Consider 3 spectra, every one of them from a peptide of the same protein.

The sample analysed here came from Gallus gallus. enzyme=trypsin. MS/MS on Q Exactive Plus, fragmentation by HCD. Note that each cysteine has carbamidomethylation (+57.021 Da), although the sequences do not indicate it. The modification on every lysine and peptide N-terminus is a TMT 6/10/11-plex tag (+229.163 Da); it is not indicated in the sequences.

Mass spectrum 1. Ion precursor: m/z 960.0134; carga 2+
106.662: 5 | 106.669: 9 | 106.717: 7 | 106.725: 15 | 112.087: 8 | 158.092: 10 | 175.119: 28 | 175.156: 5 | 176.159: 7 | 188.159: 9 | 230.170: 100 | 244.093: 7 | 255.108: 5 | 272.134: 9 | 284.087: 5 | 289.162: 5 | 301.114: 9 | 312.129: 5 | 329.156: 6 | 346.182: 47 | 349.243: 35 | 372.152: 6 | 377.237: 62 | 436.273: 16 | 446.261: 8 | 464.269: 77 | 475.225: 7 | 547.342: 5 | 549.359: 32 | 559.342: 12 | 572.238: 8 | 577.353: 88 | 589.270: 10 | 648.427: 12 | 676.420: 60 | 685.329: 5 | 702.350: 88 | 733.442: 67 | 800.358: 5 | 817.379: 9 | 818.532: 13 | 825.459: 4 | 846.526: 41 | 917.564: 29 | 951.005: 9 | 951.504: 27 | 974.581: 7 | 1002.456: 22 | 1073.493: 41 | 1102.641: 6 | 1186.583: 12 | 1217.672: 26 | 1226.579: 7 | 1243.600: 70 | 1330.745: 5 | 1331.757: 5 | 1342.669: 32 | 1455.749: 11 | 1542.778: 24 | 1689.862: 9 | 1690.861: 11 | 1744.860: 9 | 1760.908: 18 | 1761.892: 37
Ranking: {"FSLVGIAGQDLNEGNR": "99%"}
Peaks accounted for: 112.09 (imm. R-NH3), 158.09 (y1-NH3), 175.12 (y1), 230.17 (whole tag), 244.09 (internal QD), 272.13 (y2-NH3), 289.16 (y2), 301.11 (internal GQD), 329.16 (y3-NH3), 346.18 (y3), 349.24 (a1), 372.15 (internal AGQD), 377.24 (b1), 436.27 (a2), 446.26 (b2-H2O), 464.27 (b2), 475.23 (y4), 549.36 (a3), 559.34 (b3-H2O), 572.24 (y5-NH3), 577.35 (b3), 589.27 (y5), 648.43 (a4), 676.42 (b4), 685.33 (y6-NH3), 702.35 (y6), 733.44 (b5), 800.36 (y7-NH3), 817.38 (y7), 818.53 (a6), 846.53 (b6), 917.56 (b7), 951.01 (p-H2O++), 951.50 (p-NH3++), 974.58 (b8), 1002.46 (y9), 1073.49 (y10), 1102.64 (b9), 1186.58 (y11), 1217.67 (b10), 1226.58 (y12-NH3), 1243.60 (y12), 1330.75 (b11), 1331.76 (b11 iso1), 1342.67 (y13), 1455.75 (y14), 1542.78 (y15)

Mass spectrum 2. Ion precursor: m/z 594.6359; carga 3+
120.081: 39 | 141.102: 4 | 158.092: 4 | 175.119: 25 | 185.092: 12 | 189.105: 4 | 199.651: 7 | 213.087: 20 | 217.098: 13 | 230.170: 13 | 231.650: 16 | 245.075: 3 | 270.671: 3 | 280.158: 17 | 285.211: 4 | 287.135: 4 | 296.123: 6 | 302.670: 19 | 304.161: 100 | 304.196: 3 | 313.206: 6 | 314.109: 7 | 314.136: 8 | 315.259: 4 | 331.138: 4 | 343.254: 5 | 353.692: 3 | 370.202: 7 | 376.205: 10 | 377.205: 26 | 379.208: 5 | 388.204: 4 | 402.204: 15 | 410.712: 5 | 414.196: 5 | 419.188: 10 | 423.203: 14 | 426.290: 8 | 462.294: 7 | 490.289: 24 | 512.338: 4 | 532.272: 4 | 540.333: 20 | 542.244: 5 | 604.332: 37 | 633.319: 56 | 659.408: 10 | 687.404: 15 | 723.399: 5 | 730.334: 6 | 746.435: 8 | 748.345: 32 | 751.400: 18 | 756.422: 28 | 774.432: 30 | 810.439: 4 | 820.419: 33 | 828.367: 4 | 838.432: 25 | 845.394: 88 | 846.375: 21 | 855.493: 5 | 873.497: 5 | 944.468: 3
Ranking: {"M(+15.99)INFSVPDTIDER": "99%"}
Peaks accounted for: 120.08 (imm. F), 158.09 (y1-NH3), 175.12 (y1), 185.09 (internal PD-CO), 213.09 (internal PD), 230.17 (whole tag), 245.08 (internal DE), 287.14 (y2-NH3), 296.12 (internal PDT-H2O), 304.16 (y2), 314.14 (internal PDT), 377.21 (b1), 414.20 (y7-H2O++), 419.19 (y3), 423.20 (y7++), 426.29 (b2-CH4SO), 462.29 (a2), 490.29 (b2), 532.27 (y4), 540.33 (b3-CH4SO), 542.24 (internal PDTID), 604.33 (b3), 633.32 (y5), 687.40 (b4-CH4SO), 730.33 (y6-H2O), 748.35 (y6), 751.40 (b4), 774.43 (b5-CH4SO), 810.44 (a5), 820.42 (b5-H2O), 828.37 (y7-NH3), 838.43 (b5), 845.39 (y7), 873.50 (b6-CH4SO), 944.47 (y8)

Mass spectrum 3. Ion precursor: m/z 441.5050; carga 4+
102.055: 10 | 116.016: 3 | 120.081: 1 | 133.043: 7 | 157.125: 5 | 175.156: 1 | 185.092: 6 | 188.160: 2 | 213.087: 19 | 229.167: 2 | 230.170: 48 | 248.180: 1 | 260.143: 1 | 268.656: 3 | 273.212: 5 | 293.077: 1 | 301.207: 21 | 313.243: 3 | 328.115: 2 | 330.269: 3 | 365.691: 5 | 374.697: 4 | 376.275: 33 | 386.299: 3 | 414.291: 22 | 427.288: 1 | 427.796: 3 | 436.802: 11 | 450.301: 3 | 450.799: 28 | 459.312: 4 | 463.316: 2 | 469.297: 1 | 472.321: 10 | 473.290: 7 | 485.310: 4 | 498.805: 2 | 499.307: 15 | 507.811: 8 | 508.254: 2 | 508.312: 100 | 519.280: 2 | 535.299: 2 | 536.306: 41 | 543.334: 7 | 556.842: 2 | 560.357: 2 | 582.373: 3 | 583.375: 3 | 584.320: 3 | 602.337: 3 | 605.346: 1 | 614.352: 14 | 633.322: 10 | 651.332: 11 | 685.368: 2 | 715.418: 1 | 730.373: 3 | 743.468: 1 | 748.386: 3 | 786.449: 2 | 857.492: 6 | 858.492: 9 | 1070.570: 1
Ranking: {"ALEKDPDCK": "99%"}
Peaks accounted for: 102.06 (imm. E), 133.04 (imm. C(cam)), 185.09 (internal DP-CO), 213.09 (internal DP), 230.17 (whole tag), 260.14 (y2-NH3++), 268.66 (y2++), 273.21 (a1), 301.21 (b1), 328.12 (internal DPD), 365.69 (y4-H2O++), 374.70 (y4++), 376.28 (y1), 386.30 (a2), 414.29 (b2), 450.80 (b4++), 473.29 (internal KD), 499.31 (b5-H2O++), 508.31 (b5++), 519.28 (y2-NH3), 536.31 (y2), 543.33 (b3), 556.84 (b6++), 584.32 (internal EKD-H2O), 602.34 (internal EKD), 605.35 (b7-H2O++), 614.35 (b7++), 633.32 (y3-H2O), 651.33 (y3), 685.37 (b8-H2O++), 715.42 (internal LEKD), 730.37 (y4-H2O), 748.39 (y4)

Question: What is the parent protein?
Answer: Lymphocyte cytosolic protein 1 (LCP1, A0A8V0XLM7).

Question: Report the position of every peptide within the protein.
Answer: ALEKDPDCK (169-177), MINFSVPDTIDER (202-214), FSLVGIAGQDLNEGNR (509-524).

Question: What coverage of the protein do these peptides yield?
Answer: Residue count: 38 covered of 663 total (6%).